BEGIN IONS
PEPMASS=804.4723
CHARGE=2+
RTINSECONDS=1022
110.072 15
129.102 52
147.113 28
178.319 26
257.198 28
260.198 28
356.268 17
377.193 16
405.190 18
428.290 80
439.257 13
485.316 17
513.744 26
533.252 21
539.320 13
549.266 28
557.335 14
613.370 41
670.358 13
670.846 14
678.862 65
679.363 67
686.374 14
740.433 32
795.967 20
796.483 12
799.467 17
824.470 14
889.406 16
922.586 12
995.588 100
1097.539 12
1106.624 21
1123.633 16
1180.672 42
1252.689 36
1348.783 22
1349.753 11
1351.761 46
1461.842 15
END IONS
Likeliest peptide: KKVEQPVIEEPALK (99%)
Formula: C73H126N18O22
Calculated monoisotopic mass: 1606.9294 Da
Error: +0.4 ppm
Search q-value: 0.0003
Residues the ladder does not order: P6-V7, P11-A12
Peak annotations: {"y1": 147.11, "y2": 260.20, "y4": 428.29, "y5": 557.34, "y6": 686.37, "y7": 799.47, "y9": 995.59, "y10": 1123.63, "y11": 1252.69, "y12": 1351.76, "y13(2+)": 740.43, "b2": 257.20, "b3": 356.27, "b4": 485.32, "b5": 613.37, "b8": 922.59, "b10": 1180.67, "b12": 1348.78, "b13": 1461.84, "y1-18": 129.10, "y5-18": 539.32, "y10-17": 1106.62, "p-17(2+)": 795.97, "PVIE internal": 439.26}

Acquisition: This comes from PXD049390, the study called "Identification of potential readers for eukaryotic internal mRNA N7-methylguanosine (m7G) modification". Sample organism: Homo sapiens. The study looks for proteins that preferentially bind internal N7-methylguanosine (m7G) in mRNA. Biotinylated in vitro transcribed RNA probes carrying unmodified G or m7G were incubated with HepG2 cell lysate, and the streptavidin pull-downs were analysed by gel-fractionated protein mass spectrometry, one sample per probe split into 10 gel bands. The sample: strain: HepG2; material: cell lysate; extract: biotinylated RNA probe streptavidin pull-down; fraction: gel band 04. The proteins were cleaved with trypsin. Measured on Orbitrap Fusion Lumos.